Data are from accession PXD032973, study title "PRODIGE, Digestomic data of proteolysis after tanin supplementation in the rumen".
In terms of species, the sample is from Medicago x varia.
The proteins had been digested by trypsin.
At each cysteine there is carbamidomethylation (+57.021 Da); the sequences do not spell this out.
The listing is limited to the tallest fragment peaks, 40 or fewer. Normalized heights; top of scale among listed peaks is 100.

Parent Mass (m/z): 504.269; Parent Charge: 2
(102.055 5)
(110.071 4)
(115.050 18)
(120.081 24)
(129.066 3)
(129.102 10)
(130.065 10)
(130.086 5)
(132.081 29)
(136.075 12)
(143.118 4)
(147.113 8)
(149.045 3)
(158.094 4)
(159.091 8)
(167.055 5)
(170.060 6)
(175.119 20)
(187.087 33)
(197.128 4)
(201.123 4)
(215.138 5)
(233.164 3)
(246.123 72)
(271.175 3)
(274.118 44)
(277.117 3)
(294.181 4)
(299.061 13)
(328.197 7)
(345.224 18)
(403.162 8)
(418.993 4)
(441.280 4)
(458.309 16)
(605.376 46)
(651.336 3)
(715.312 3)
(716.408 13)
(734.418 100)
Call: SWEFLGLR (almost certain)
Mods: none
Molecular formula: C48H70N12O12
Explained intensity: 67%
Bonds covered: 5 of 7
Ions assigned: 102.055 (imm E); 120.081 (imm F); 158.094 (y1-NH3); 159.091 (imm W); 175.119 (y1); 246.123 (a2); 271.175 (y2-NH3); 274.118 (b2); 277.117 (internal EF); 328.197 (y3-NH3); 345.224 (y3); 403.162 (b3); 441.280 (y4-NH3); 458.309 (y4); 605.376 (y5); 716.408 (y6-H2O); 734.418 (y6)